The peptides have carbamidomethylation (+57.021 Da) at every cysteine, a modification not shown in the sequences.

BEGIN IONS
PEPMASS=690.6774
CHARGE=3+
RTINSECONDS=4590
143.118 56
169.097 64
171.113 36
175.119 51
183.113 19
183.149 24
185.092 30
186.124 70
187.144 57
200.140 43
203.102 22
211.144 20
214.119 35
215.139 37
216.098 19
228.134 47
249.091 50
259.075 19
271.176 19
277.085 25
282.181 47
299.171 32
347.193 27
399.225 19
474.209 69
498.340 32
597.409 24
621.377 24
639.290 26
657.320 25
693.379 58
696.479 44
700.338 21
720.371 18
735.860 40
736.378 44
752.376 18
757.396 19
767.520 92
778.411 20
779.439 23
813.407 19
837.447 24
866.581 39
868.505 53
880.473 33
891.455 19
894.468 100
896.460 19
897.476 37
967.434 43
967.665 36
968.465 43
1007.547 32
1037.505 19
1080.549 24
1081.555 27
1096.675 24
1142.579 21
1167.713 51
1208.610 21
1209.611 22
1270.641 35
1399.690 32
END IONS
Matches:
1. M[Oxidation]EPAIIEGADFTDTFLRK (90%)
PTMs: oxidation on M1 | Molecular formula: C92H144N22O30S | Calculated monoisotopic mass: 2069.0139 Da | Matched intensity: 15% | Bonds covered: 6 of 17 | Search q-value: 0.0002 | Taxon: Ectocarpus siliculosus | Neutral mass: 2069.010 Da | Stretches of unproven order: M1-E2, P3-I6, G8-A9, D10-F11, D13-K18
Fragment matches: 249.091 (a2+), 200.140 (y3-NH3++), 897.476 (y16++), 1270.641 (y11+), 880.473 (y7+), 1399.690 (y12+), 277.085 (b2+), 779.439 (y6+), 1142.579 (y9+), 700.338 (y12++), 259.075 (b2-H2O+)
Looks chimeric with: TIAETVAVVPILR, 2+, precursor 691.42. Ions: 175.119 (y1+), 215.139 (b2+), 498.340 (y4+), 597.409 (y5+), 696.479 (y6+), 866.581 (y8+), 1096.675 (y10+), 1167.713 (y11+)

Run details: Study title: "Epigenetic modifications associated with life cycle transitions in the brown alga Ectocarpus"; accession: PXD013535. This one is from Ectocarpus siliculosus. Conditions of this sample: strain: Ec32; material: histones from isolated nuclei; extract: acid-extracted histones, SDS-PAGE gel band, protease digest. Proteins were proteolysed with trypsin. Fragmentation: HCD; instrument: Q Exactive HF-X.